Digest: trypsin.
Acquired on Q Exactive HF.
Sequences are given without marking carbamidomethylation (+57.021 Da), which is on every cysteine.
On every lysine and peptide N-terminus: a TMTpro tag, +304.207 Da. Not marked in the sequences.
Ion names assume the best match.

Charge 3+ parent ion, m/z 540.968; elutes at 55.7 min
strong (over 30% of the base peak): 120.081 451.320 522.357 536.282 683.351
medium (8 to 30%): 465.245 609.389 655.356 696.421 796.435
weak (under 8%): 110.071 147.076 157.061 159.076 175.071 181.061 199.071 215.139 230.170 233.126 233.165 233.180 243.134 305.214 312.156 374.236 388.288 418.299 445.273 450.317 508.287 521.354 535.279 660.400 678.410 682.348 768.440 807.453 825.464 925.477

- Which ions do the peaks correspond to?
  451.320 -> y1+, 522.357 -> y2+, 609.389 -> y3+, 696.421 -> y4+, 825.464 -> y5+, 465.245 -> b1+, 536.282 -> b2+, 683.351 -> b3+, 796.435 -> b4+, 925.477 -> b5+, 678.410 -> y4-H2O+, 807.453 -> y5-H2O+, 508.287 -> a2+, 655.356 -> a3+, 768.440 -> a4+, 147.076 -> internal SS-CO, 157.061 -> internal SS-H2O, 159.076 -> internal SA, 175.071 -> internal SS, 215.139 -> internal LE-CO, 243.134 -> internal LE, 120.081 -> F immonium, 305.214 -> intact tag

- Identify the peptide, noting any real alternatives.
  1. CAFLESSAK (confidence 99%)